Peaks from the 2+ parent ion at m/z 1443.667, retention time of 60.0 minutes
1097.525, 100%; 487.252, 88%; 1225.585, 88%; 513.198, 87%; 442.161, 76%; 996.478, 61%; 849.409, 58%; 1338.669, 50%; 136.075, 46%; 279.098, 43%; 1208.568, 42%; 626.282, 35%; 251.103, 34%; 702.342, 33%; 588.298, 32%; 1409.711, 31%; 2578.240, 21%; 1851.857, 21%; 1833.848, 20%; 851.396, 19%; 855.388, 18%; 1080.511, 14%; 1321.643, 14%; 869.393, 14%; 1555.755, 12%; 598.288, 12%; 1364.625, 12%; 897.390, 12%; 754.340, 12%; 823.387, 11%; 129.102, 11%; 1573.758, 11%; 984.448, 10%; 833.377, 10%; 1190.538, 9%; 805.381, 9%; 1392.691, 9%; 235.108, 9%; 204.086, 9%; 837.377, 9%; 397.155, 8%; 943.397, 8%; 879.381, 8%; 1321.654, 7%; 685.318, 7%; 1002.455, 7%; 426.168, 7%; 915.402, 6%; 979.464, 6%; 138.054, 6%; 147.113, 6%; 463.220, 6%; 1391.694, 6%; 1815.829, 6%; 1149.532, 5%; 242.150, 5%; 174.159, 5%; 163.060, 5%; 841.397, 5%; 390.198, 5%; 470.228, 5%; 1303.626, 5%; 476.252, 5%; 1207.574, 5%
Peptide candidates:
#1 DYYALQTFFNTDPTYGSALGIAWASN 85%
Molecular formula: C134H184N30O42; Calculated monoisotopic mass: 2885.3184 Da; Bonds covered: 9 of 25; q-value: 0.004; Peptide ends: one end was not made by the enzyme
Fragment matches:
1097.525, 100% "none"; 487.252, 88% "none"; 1225.585, 88% "none"; 513.198, 87% "b4"; 442.161, 76% "b3"; 996.478, 61% "none"; 849.409, 58% "none"; 1338.669, 50% "none"; 136.075, 46% "imm(Y)"; 279.098, 43% "b2"; 1208.568, 42% "none"; 626.282, 35% "b5"; 251.103, 34% "a2"; 702.342, 33% "none"; 588.298, 32% "none"; 1409.711, 31% "none"; 2578.240, 21% "none"; 1851.857, 21% "none"; 1833.848, 20% "none"; 851.396, 19% "none"; 855.388, 18% "b7"; 1080.511, 14% "none"; 1321.643, 14% "none"; 869.393, 14% "none"; 1555.755, 12% "none"; 598.288, 12% "a5"; 1364.625, 12% "b11"; 897.390, 12% "none"; 754.340, 12% "b6"; 823.387, 11% "none"; 129.102, 11% "none"; 1573.758, 11% "none"; 984.448, 10% "b8-H2O"; 833.377, 10% "none"; 1190.538, 9% "none"; 805.381, 9% "none"; 1392.691, 9% "none"; 235.108, 9% "none"; 204.086, 9% "none"; 837.377, 9% "b7-H2O"; 397.155, 8% "none"; 943.397, 8% "none"; 879.381, 8% "none"; 1321.654, 7% "none"; 685.318, 7% "none"; 1002.455, 7% "b8"; 426.168, 7% "none"; 915.402, 6% "none"; 979.464, 6% "none"; 138.054, 6% "none"; 147.113, 6% "none"; 463.220, 6% "none"; 1391.694, 6% "none"; 1815.829, 6% "none"; 1149.532, 5% "b9"; 242.150, 5% "ALG internal"; 174.159, 5% "none"; 163.060, 5% "none"; 841.397, 5% "none"; 390.198, 5% "none"; 470.228, 5% "none"; 1303.626, 5% "none"; 476.252, 5% "YALQ internal"; 1207.574, 5% "none"

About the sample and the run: Peptides were generated by digestion with trypsin.